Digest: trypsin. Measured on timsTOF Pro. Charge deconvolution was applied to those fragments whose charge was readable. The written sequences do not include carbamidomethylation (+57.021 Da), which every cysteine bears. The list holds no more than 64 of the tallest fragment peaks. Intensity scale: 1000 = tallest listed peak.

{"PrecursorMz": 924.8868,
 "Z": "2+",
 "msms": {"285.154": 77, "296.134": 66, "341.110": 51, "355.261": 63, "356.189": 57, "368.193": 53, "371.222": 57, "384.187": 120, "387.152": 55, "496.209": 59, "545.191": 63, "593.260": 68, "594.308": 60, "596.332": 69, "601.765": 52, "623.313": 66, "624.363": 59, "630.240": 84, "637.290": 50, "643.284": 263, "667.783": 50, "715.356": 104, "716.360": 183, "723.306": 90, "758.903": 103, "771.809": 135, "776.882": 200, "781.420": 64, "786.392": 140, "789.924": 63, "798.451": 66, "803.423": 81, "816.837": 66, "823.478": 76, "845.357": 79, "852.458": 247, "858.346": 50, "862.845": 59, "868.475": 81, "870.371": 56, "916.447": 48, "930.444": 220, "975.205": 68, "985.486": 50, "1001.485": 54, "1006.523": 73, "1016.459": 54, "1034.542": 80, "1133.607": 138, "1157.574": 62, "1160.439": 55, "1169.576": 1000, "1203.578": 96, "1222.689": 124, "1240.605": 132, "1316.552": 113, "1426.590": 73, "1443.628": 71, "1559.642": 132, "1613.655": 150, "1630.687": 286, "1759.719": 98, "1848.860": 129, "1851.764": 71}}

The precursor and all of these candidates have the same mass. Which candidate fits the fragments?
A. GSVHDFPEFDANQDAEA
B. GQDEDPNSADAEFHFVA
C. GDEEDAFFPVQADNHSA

The answer is A, GSVHDFPEFDANQDAEA.

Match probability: 99%
Peak labels: 496.209 (b5) | 643.284 (b6) | 1016.459 (b9) | 601.765 (b11²⁺) | 1316.552 (b12) | 1559.642 (b14) | 1630.687 (b15) | 1759.719 (b16) | 387.152 (y4-H2O) | 630.240 (y6-NH3) | 1426.590 (b13-H2O) | 771.809 (b14-NH3²⁺) | 1613.655 (b15-NH3)